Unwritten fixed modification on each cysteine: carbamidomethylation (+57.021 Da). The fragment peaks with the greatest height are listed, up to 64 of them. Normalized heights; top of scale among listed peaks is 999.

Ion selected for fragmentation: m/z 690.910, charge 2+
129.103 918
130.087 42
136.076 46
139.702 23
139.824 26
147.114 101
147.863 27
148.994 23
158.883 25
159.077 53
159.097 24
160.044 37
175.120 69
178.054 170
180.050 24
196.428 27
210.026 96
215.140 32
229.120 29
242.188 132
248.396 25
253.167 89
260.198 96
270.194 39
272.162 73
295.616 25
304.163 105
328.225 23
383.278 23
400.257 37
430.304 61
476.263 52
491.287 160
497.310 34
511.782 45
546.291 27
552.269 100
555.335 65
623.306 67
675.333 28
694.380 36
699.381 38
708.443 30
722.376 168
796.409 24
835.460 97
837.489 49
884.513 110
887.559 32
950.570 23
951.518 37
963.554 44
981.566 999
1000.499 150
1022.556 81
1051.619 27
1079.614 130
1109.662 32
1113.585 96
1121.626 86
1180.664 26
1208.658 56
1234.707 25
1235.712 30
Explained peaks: y1 +K 147.11; y2 +I 260.20; y4 +AV 430.30; y8 884.51; y9 +P 981.57; y9(2+) 491.29; y10 +K 1109.66; y10(2+) 555.34; b2 +TG 159.08; b3 +L 272.16; b4 +K 400.26; b5 +P 497.31; b9 951.52; b9(2+) 476.26; b10 +A 1022.56; b10(2+) 511.78; b11 +V 1121.63; b12 +I 1234.71; y1-H2O 129.10; y1-NH3 130.09; y2-H2O 242.19; y9-H2O 963.55; int LD 229.12; int PPELD 552.27; int PPELDA 623.31; b12 isotope 1235.71
Proposed peptides:
1. TGLKPPELDAVIK | 99%
Mods: none | Bond coverage: 8 of 12 | Protein match: D-3-phosphoglycerate dehydrogenase (serA, Q1PZY1) | Protein positions: 37-49 | Neutral mass: 1379.805 Da

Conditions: The biological material was derived from Candidatus Kuenenia stuttgartensis. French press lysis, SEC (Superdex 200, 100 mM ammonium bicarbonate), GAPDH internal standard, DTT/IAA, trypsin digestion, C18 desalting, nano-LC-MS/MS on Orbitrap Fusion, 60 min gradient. Sample conditions: run type: fraction series; strain: CSTR1; material: cell extract; extract: size exclusion fraction F18 (0.5 mL); fraction: F18. The peptides result from digestion with trypsin. Measured on Orbitrap Fusion (HCD).